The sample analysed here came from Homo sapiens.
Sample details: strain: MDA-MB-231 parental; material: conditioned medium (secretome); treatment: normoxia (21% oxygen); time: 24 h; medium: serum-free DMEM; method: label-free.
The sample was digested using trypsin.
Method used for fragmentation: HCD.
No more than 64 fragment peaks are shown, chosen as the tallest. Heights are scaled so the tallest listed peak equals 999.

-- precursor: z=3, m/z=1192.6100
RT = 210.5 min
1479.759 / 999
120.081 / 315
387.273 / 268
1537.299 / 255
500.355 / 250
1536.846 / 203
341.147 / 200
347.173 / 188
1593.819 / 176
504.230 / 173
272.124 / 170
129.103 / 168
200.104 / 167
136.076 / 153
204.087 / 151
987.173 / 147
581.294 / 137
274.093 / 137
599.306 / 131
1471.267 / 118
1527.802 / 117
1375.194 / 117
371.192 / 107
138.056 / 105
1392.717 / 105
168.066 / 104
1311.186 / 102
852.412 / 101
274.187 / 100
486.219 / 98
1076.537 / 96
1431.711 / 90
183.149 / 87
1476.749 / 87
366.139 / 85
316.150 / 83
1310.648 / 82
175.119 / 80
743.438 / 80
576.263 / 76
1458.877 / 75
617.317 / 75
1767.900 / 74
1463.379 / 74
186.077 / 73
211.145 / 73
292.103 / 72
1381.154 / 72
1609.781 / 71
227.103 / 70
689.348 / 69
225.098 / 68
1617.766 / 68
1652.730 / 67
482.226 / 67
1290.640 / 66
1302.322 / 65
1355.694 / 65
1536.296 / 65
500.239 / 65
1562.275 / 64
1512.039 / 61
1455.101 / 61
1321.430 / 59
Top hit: TSTVDLPIENQLLWQIDREMLNLYIENEGK as its M+1 isotope
Assignment confidence: 60%
Observed mass: 3574.808 Da (M+1 peak)
Interpreted peaks: y24 2+ 1479.76; y26 2+ 1593.82; b5 504.23; b3-H2O 272.12; y1-H2O 129.10; Y immonium 136.08; b6-H2O 599.31; b4-H2O 371.19; y7 852.41; b5-H2O 486.22; y3-NH3 316.15; y5 576.26; b6 617.32; y6 689.35; y25 2+ 1536.30